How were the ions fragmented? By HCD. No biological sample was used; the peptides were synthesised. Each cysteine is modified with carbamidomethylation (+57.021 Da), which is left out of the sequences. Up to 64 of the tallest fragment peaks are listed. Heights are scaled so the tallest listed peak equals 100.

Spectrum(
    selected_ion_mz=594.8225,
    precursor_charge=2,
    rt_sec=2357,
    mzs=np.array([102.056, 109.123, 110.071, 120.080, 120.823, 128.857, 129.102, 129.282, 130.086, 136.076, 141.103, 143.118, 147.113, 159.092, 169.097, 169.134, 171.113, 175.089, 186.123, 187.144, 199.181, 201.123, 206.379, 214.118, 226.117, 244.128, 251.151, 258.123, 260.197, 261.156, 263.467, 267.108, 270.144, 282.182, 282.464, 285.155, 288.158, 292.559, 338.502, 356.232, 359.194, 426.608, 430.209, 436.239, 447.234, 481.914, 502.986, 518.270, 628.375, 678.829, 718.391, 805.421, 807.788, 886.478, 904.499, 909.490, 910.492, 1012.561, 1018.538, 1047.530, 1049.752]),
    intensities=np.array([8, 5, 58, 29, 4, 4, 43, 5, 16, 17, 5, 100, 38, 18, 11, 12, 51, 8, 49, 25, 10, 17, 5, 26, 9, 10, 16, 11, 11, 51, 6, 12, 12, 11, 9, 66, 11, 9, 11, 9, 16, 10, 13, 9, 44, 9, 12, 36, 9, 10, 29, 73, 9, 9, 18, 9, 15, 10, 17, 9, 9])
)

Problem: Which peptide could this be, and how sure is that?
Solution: GLNVSSLAWNK - confident, 99%

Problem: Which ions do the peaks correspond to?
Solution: 147.113 y1, 261.156 y2, 447.234 y3, 518.270 y4, 718.391 y6, 805.421 y7, 904.499 y8, 1018.538 y9, 171.113 b2, 285.155 b3, 129.102 y1-H2O, 130.086 y1-NH3, 244.128 y2-NH3, 430.209 y3-NH3, 886.478 y8-H2O, 143.118 a2, 186.123 NV-CO internal, 201.123 SL internal, 214.118 NV internal, 258.123 AW internal, 270.144 SSL-H2O internal, 288.158 SSL internal, 359.194 SSLA internal, 159.092 immonium W